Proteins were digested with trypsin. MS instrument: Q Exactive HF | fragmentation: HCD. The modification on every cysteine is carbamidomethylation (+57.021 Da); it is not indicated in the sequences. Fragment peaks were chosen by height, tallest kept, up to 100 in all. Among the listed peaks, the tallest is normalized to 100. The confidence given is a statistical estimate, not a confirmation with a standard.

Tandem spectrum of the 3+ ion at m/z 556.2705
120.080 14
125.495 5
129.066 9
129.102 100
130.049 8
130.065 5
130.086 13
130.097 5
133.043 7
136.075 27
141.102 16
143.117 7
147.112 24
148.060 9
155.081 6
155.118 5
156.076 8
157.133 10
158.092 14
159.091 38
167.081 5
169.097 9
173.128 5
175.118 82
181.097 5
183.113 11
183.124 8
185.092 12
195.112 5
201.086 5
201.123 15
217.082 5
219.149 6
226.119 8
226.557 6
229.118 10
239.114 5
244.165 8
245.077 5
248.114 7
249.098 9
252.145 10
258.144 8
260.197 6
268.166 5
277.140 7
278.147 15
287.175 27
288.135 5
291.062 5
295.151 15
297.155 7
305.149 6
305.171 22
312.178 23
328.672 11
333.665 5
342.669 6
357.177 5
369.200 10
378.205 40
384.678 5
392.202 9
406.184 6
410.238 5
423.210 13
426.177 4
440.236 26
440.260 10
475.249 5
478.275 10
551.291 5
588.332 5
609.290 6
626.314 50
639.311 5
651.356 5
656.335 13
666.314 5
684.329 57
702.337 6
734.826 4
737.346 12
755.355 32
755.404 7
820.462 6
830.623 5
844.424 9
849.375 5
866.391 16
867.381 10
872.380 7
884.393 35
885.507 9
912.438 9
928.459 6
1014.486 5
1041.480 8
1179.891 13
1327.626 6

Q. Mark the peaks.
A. 175.118 y(1), 312.178 y(2), 440.236 y(3), 626.314 y(4), 755.355 y(5), 884.393 y(6), 183.124 b(1), 440.260 b(3), 278.147 b(4)^2+, 684.329 b(5), 342.669 b(5)^2+, 392.202 b(6)^2+, 912.438 b(7), 1041.480 b(8), 158.092 y(1)-NH3, 295.151 y(2)-NH3, 423.210 y(3)-NH3, 609.290 y(4)-NH3, 305.149 y(4)-NH3^2+, 737.346 y(5)-H2O, 866.391 y(6)-H2O, 666.314 b(5)-H2O, 333.665 b(5)-H2O^2+, 656.335 a(5), 201.123 int(EV-CO), 217.082 int(ED-CO), 229.118 int(EV), 245.077 int(ED), 258.144 int(KE), 159.091 imm W

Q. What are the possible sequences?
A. [+26.0157]-RKEDEVEEWQHR
Certainty: fairly confident

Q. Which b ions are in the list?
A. b1, b3, b4, b5, b6, b7 and b8.

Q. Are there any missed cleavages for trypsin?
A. 2: after R1 and K2.

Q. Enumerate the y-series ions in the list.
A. y1, y2, y3, y4, y5 and y6.

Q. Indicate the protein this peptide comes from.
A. Ezrin (EZR, P15311), residues 437 to 448.